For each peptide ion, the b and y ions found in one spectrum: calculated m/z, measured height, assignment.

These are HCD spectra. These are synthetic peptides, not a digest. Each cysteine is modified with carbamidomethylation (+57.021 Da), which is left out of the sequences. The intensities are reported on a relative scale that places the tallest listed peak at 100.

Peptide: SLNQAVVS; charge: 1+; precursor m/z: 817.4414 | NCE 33
(201.123 16) (b2)
(315.166 27) (b3)
(443.225 40) (b4)
(514.262 100) (b5)
(613.330 34) (b6)
(712.399 6) (b7)

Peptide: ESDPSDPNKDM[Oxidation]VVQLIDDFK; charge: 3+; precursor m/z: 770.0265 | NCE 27
(147.113 5) (y1)
(217.082 8) (b2)
(294.181 34) (y2)
(332.109 3) (b3)
(409.208 12) (y3)
(489.269 5) (y8^2)
(524.235 21) (y4)
(616.740 17) (b11^2)
(631.221 5) (b6)
(637.319 43) (y5)
(666.275 12) (b12^2)
(750.403 50) (y6)
(839.429 92) (y14^2)
(878.462 64) (y7)
(896.943 10) (y15^2)
(940.459 21) (y16^2)
(977.530 43) (y8)
(988.985 100) (y17^2)
(1046.499 16) (y18^2)
(1076.599 9) (y9)
(1090.015 6) (y19^2)
(1331.542 5) (b12)
(1430.610 4) (b13)

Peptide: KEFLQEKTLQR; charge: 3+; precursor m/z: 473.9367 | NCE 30
(175.119 16) (y1)
(258.145 10) (b2)
(303.178 14) (y2)
(323.206 9) (y5^2)
(405.213 6) (b3)
(416.262 27) (y3)
(451.756 11) (y7^2)
(452.250 7) (b7^2)
(502.774 4) (b8^2)
(508.298 27) (y8^2)
(517.309 86) (y4)
(559.316 3) (b9^2)
(581.833 82) (y9^2)
(645.404 29) (y5)
(646.356 100) (b5)
(774.447 25) (y6)
(902.505 16) (y7)
(903.493 10) (b7)
(1015.589 6) (y8)

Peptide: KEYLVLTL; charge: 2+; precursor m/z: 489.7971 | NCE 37
(132.102 79) (y1)
(233.150 100) (y2)
(258.145 27) (b2)
(346.234 2) (y3)
(421.208 19) (b3)
(534.292 48) (b4)
(633.361 75) (b5)
(746.445 21) (b6)
(847.492 2) (b7)

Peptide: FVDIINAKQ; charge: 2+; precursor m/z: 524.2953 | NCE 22
(147.076 9) (y1)
(247.144 40) (b2)
(275.171 4) (y2)
(346.208 3) (y3)
(362.171 19) (b3)
(450.761 2) (y8^2)
(451.261 1) (b8^2)
(460.251 16) (y4)
(475.255 12) (b4)
(573.336 29) (y5)
(588.339 5) (b5)
(686.420 12) (y6)
(702.382 2) (b6)
(773.419 5) (b7)
(801.446 100) (y7)
(900.515 6) (y8)
(901.514 7) (b8)

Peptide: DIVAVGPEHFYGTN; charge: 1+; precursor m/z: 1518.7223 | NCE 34
(133.061 6) (y1)
(229.118 44) (b2)
(291.130 7) (y3)
(328.187 73) (b3)
(399.224 100) (b4)
(454.193 5) (y4)
(498.292 21) (b5)
(555.314 17) (b6)
(601.262 10) (y5)
(738.321 75) (y6)
(781.409 6) (b8)
(918.468 57) (b9)
(964.416 24) (y8)
(1021.437 42) (y9)
(1065.536 34) (b10)
(1120.506 10) (y10)
(1191.543 9) (y11)
(1228.600 9) (b11)

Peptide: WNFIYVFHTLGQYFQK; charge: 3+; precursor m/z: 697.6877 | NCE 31
(147.113 68) (y1)
(275.171 28) (y2)
(301.130 100) (b2)
(422.240 29) (y3)
(448.198 34) (b3)
(561.282 28) (b4)
(585.303 21) (y4)
(634.825 21) (y10^2)
(661.340 9) (b10^2)
(684.359 21) (y11^2)
(713.362 9) (y5)
(765.891 44) (y12^2)
(770.383 43) (y6)
(822.433 25) (y13^2)
(823.414 10) (b6)
(883.467 53) (y7)
(895.967 25) (y14^2)
(952.988 16) (y15^2)
(984.515 69) (y8)
(1121.574 47) (y9)
(1268.642 40) (y10)
(1367.711 12) (y11)

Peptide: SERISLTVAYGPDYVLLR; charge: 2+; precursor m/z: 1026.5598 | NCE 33
(175.119 57) (y1)
(217.082 10) (b2)
(288.203 7) (y2)
(373.183 24) (b3)
(573.299 5) (b5)
(663.419 100) (y5)
(787.431 7) (b7)
(875.499 7) (y7)
(886.499 14) (b8)
(918.523 35) (y16^2)
(932.520 24) (y8)
(957.536 20) (b9)
(1095.583 13) (y9)
(1120.600 23) (b10)
(1166.620 27) (y10)
(1177.621 14) (b11)
(1265.689 15) (y11)
(1366.737 22) (y12)
(1389.701 59) (b13)
(1479.821 14) (y13)
(1566.853 20) (y14)
(1651.833 9) (b15)
(1679.937 10) (y15)
(1764.917 6) (b16)

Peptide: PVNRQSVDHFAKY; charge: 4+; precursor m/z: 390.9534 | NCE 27
(182.081 30) (y1)
(197.128 10) (b2)
(234.140 3) (b4^2)
(264.644 7) (y4^2)
(298.169 2) (b5^2)
(310.176 15) (y2)
(311.171 3) (b3)
(333.174 18) (y5^2)
(341.685 7) (b6^2)
(345.177 18) (b9^3)
(381.213 16) (y3)
(390.687 5) (y6^2)
(394.200 7) (b10^3)
(417.879 8) (b11^3)
(440.222 8) (y7^2)
(448.733 48) (b8^2)
(455.562 64) (y11^3)
(460.577 11) (b12^3)
(483.738 3) (y8^2)
(488.585 100) (y12^3)
(517.262 26) (b9^2)
(528.282 25) (y4)
(590.797 5) (b10^2)
(626.315 7) (b11^2)
(665.341 3) (y5)
(682.839 3) (y11^2)
(780.367 3) (y6)
(896.458 10) (b8)

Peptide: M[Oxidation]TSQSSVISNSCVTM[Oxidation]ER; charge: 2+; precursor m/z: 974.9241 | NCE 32
(175.119 14) (y1)
(249.090 70) (b2)
(304.162 5) (y2)
(336.122 13) (b3)
(451.197 12) (y3)
(464.181 18) (b4)
(551.213 16) (b5)
(552.245 29) (y4)
(638.245 3) (b6)
(651.313 11) (y5)
(737.313 4) (b7)
(811.344 13) (y6)
(898.376 24) (y7)
(1012.419 28) (y8)
(1099.451 100) (y9)
(1212.535 89) (y10)
(1311.603 24) (y11)
(1398.635 28) (y12)
(1485.667 32) (y13)
(1613.726 9) (y14)
(1700.758 5) (y15)